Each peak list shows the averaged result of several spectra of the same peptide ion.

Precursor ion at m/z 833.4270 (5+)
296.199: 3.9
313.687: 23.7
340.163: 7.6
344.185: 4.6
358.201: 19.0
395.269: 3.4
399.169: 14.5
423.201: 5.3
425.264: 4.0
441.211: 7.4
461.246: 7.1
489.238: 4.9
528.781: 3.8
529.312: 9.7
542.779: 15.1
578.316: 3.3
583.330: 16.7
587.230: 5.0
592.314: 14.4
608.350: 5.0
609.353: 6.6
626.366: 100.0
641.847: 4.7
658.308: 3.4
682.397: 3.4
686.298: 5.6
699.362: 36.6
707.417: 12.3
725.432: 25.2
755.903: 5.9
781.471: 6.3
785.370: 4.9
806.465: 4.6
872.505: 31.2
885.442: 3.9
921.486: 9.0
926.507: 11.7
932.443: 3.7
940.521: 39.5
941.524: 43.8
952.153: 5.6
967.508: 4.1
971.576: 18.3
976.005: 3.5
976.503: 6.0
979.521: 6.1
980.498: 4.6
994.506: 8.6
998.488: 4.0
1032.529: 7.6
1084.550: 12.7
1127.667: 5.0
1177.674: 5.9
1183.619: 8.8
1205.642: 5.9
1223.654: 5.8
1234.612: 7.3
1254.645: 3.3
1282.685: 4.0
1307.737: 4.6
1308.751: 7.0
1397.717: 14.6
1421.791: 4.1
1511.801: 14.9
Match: PAGRPLVDDYVVDIPQNTWIEQPWDMGVVFVPPISGR
P(correct): 90%
PTMs: none | Matched intensity: 57% | Bond coverage: 14 of 36 | Residues whose order the peaks leave open: P1-D8, P15-T18, W19-M26, G27-V28, P33-R37
Fragment assignments:
296.199: 3.9 "unassigned"
313.687: 23.7 "y(6)(2+)"
340.163: 7.6 "internal PQN"
344.185: 4.6 "unassigned"
358.201: 19.0 "unassigned"
395.269: 3.4 "unassigned"
399.169: 14.5 "internal PWD"
423.201: 5.3 "unassigned"
425.264: 4.0 "unassigned"
441.211: 7.4 "internal PQNT"
461.246: 7.1 "b(9)(2+)"
489.238: 4.9 "unassigned"
528.781: 3.8 "unassigned"
529.312: 9.7 "y(5)"
542.779: 15.1 "b(10)(2+)"
578.316: 3.3 "unassigned"
583.330: 16.7 "unassigned"
587.230: 5.0 "internal PWDMG"
592.314: 14.4 "b(11)(2+)"
608.350: 5.0 "y(6)-H2O"
609.353: 6.6 "unassigned"
626.366: 100.0 "y(6)"
641.847: 4.7 "b(12)(2+)"
658.308: 3.4 "unassigned"
682.397: 3.4 "unassigned"
686.298: 5.6 "internal PWDMGV"
699.362: 36.6 "b(13)(2+)"
707.417: 12.3 "unassigned"
725.432: 25.2 "y(7)"
755.903: 5.9 "b(14)(2+)"
781.471: 6.3 "unassigned"
785.370: 4.9 "unassigned"
806.465: 4.6 "b(8)"
872.505: 31.2 "y(8)"
885.442: 3.9 "unassigned"
921.486: 9.0 "b(9)"
926.507: 11.7 "unassigned"
932.443: 3.7 "unassigned"
940.521: 39.5 "unassigned"
941.524: 43.8 "unassigned"
952.153: 5.6 "unassigned"
967.508: 4.1 "unassigned"
971.576: 18.3 "y(9)"
976.005: 3.5 "b(18)(2+)"
976.503: 6.0 "b(18)(2+) M+1"
979.521: 6.1 "unassigned"
980.498: 4.6 "unassigned"
994.506: 8.6 "unassigned"
998.488: 4.0 "unassigned"
1032.529: 7.6 "unassigned"
1084.550: 12.7 "b(10)"
1127.667: 5.0 "y(11)"
1177.674: 5.9 "unassigned"
1183.619: 8.8 "b(11)"
1205.642: 5.9 "unassigned"
1223.654: 5.8 "unassigned"
1234.612: 7.3 "unassigned"
1254.645: 3.3 "unassigned"
1282.685: 4.0 "b(12)"
1307.737: 4.6 "unassigned"
1308.751: 7.0 "unassigned"
1397.717: 14.6 "b(13)"
1421.791: 4.1 "unassigned"
1511.801: 14.9 "unassigned"

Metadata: In terms of species, the sample is from Escherichia coli. Fragmented using HCD.